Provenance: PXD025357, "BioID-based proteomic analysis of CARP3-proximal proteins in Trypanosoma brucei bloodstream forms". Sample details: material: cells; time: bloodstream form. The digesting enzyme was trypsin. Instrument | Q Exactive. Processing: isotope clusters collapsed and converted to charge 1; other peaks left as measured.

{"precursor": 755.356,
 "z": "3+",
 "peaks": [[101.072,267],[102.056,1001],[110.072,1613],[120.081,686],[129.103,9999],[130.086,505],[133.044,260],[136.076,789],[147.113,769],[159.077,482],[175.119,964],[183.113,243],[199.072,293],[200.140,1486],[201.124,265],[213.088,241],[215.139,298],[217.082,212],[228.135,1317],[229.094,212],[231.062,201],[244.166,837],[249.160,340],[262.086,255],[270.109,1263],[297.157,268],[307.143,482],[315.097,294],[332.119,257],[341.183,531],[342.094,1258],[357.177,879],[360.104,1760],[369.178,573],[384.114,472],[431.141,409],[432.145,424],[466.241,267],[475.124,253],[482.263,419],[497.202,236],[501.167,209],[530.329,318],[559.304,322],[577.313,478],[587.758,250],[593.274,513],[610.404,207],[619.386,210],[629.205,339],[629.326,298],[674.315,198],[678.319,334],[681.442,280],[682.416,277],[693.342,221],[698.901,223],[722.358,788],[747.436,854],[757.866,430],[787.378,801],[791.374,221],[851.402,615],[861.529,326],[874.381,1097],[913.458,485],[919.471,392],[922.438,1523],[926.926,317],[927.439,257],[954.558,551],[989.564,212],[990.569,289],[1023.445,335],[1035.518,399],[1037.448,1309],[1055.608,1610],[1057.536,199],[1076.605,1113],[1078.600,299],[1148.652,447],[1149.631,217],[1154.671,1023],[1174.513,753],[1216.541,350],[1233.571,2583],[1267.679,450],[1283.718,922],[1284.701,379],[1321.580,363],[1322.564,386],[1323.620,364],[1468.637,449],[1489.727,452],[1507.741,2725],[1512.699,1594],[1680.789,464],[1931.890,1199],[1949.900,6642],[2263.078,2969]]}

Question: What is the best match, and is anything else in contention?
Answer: DAKPGDVLFFHYSGHGTQC(cam)K, probability 0.99

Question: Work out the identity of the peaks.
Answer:
mz,ion
101.072,imm Q
110.072,imm H
120.081,imm F
129.103,y1-H2O
130.086,y1-NH3
133.044,imm C(cam)
136.076,imm Y
147.113,y1
159.077,a2
270.109,int. PGD
297.157,b3-H2O
307.143,y2
369.178,int. PGDV
482.263,int. PGDVL
587.758,y10++
593.274,y5
629.326,int. PGDVLF
791.374,y13++
874.381,y8
926.926,y16++
1037.448,y9
1174.513,y10
1321.580,y11
1468.637,y12
1680.789,y14
1931.890,y17-H2O
1949.900,y17